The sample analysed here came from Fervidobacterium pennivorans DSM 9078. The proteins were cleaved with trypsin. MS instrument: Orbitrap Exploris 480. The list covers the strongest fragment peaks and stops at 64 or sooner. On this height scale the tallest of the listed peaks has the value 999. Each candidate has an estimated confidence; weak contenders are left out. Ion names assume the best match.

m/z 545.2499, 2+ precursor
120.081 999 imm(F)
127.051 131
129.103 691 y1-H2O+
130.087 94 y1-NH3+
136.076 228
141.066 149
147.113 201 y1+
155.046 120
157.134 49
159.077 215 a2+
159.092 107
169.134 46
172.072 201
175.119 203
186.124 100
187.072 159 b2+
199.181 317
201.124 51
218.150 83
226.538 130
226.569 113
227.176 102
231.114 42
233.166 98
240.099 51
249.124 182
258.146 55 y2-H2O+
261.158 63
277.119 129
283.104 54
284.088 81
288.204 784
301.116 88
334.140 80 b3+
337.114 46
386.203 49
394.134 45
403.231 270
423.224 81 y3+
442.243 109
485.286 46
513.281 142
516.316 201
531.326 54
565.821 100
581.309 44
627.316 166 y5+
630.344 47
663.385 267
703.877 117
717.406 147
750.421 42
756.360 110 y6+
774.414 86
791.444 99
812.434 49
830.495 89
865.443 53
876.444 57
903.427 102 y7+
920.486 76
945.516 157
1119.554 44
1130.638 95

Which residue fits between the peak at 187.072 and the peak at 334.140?
The gap amounts to 147.068; the matching residue is phenylalanine (F) at residue mass 147.068.

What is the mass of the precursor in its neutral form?
It is 1088.485 Da, since (m/z − 1.00728) × 2 gives that value.

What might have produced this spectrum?
GEFEGFFEK (very high, 99%)
Likely also present: ILFEGKDIWKDIR (3+, m/z 544.98): 175.119: y1+ | 227.176: b2+ | 288.204: y2+ | 403.231: y3+ | 531.326: y4+ | 717.406: y5+ | 830.495: y6+ | 945.516: y7+ | 1130.638: y9+